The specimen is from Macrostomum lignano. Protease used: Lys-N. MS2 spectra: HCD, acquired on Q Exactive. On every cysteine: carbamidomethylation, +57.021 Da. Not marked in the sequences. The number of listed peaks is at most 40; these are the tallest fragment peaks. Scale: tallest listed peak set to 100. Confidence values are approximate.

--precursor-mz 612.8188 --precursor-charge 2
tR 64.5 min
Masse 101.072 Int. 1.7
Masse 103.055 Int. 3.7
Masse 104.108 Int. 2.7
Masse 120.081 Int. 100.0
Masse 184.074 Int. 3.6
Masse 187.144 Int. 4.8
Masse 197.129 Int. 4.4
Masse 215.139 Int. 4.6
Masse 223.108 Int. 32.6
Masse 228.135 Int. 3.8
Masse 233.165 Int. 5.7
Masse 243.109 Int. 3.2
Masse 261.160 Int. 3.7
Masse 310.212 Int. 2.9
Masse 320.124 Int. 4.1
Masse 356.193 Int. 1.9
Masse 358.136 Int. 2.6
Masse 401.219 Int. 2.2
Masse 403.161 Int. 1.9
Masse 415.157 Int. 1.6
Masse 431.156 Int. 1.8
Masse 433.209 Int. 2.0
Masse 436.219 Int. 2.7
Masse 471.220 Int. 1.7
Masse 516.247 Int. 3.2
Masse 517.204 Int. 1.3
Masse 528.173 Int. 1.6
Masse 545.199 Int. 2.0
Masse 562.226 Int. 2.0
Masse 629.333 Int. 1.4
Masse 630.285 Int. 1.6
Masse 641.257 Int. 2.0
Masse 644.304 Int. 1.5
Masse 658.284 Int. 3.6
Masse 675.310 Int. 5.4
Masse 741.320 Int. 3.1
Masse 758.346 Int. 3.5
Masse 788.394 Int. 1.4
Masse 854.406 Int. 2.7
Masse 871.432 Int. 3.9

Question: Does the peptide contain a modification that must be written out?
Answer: No.

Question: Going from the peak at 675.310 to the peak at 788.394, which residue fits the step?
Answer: Gap 113.084: leucine or isoleucine (L/I), residue mass 113.084.

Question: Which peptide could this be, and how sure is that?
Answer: INQDGFLTLFG
Confidence in the match: 0.99

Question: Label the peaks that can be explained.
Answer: immonium F 120.081, y2 223.108, internal-FL-CO 233.165, b6 675.310, internal-LT-CO 187.144, internal-LT 215.139, internal-LT-H2O 197.129, internal-DGF 320.124, b8-H2O 871.432, b2 228.135, internal-FL 261.160, b6-NH3 658.284, internal-NQ 243.109, internal-NQD 358.136, internal-DGFL 433.209, b3 356.193, immonium Q 101.072, b4 471.220, internal-NQDG 415.157, b7 788.394

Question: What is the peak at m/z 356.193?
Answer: That's b3 at m/z 356.193, in other words the first 3 residues (INQ), charge 1+.